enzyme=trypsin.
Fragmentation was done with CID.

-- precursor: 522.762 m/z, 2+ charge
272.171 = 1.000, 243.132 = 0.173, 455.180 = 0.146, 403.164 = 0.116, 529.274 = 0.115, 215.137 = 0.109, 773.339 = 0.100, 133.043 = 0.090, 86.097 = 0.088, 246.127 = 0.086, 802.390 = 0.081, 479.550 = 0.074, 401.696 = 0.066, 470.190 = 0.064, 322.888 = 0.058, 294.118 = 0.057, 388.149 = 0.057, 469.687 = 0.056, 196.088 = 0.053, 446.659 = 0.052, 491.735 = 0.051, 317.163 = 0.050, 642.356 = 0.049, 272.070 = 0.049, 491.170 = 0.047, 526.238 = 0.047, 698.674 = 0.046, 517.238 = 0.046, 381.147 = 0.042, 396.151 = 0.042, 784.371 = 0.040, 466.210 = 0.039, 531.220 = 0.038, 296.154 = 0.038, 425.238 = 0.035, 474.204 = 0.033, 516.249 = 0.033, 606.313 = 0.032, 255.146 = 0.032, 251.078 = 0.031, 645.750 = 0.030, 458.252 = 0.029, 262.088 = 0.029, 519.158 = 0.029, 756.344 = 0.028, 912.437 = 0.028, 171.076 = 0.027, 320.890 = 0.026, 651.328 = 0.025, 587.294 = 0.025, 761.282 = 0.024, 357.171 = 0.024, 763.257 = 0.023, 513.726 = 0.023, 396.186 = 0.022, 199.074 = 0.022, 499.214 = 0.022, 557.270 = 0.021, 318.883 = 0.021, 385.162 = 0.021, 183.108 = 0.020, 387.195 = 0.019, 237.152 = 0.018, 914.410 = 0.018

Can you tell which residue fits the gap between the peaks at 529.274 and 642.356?
The gap is 113.082, which matches leucine or isoleucine (L/I), residue mass 113.084.

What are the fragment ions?
272.17,y2 +PR
387.20,y3 +D
529.27,y5 +AA
642.36,y6 +I
802.39,y7 +C[Carbamidomethyl]
401.70,y7^2+
466.21,y8^2+ +E
243.13,b2 +IE
403.16,b3 +C[Carbamidomethyl]
516.25,b4 +I
587.29,b5 +A
773.34,b7 +AD
255.15,y2-NH3
784.37,y7-H2O
914.41,y8-NH3
215.14,a2
474.20,int EC[Carbamidomethyl]IA
86.10,L/I immonium
133.04,C(cam) immonium

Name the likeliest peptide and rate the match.
IEC[Carbamidomethyl]IAADPR [99%]

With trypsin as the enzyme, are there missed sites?
Count: 0.

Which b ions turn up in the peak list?
b2, b3, b4, b5 and b7.